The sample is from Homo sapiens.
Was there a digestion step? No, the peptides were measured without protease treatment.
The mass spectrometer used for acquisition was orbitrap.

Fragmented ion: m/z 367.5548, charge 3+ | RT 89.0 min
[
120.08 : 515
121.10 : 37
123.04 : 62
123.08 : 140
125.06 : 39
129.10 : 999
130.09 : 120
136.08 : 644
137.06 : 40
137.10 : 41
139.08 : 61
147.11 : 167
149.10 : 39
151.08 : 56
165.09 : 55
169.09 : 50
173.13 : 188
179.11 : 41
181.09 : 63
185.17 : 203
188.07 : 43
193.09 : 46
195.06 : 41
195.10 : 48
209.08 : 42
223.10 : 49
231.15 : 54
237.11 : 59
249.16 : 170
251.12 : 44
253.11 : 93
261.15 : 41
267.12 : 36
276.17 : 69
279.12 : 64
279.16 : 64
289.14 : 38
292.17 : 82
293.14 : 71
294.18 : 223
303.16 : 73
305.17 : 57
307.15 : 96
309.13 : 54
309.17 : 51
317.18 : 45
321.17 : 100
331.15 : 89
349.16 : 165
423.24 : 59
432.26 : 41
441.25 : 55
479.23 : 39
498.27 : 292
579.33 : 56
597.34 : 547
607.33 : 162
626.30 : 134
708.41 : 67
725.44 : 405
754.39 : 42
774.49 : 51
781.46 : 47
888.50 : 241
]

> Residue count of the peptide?
A total of 9 residues.

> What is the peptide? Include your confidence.
1) VLYKVGFFK	99%

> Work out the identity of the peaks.
m/z 129.10: y1-H2O
m/z 136.08: Imm-Y
m/z 597.34: y5
m/z 120.08: Imm-F
m/z 725.44: y6
m/z 498.27: y4
m/z 888.50: y7
m/z 294.18: y2
m/z 185.17: a2
m/z 147.11: y1
m/z 130.09: y1-NH3
m/z 292.17: int. YK
m/z 276.17: y2-H2O
m/z 708.41: y6-NH3
m/z 423.24: y3-H2O
m/z 441.25: y3
m/z 432.26: int. KVGF